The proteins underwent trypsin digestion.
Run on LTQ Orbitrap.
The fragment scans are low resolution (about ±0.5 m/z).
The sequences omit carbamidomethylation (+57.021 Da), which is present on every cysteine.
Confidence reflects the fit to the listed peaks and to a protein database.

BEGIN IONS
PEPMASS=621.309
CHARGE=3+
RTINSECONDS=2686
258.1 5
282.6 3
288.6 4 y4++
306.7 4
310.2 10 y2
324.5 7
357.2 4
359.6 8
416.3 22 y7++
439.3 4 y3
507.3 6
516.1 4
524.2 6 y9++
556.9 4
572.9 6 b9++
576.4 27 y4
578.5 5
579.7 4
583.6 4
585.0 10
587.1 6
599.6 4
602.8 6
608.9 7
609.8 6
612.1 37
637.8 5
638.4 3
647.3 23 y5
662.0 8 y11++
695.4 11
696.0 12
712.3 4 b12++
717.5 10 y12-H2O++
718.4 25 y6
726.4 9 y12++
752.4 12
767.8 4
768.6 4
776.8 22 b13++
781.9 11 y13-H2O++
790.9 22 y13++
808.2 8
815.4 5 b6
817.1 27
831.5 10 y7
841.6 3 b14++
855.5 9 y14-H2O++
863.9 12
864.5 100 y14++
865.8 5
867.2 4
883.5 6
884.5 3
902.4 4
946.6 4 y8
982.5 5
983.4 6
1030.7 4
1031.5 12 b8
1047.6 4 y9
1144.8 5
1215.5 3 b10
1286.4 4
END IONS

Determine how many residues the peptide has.
Residue count: 15.

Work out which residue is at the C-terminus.
Arginine [R].

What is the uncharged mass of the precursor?
Neutral mass = 3 × (m/z − 1.00728) = 1860.905 Da.

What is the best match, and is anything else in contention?
K(+6.02)FEEFQTDLAAHEER(+6.02) [high, 99%]

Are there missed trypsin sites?
No, none.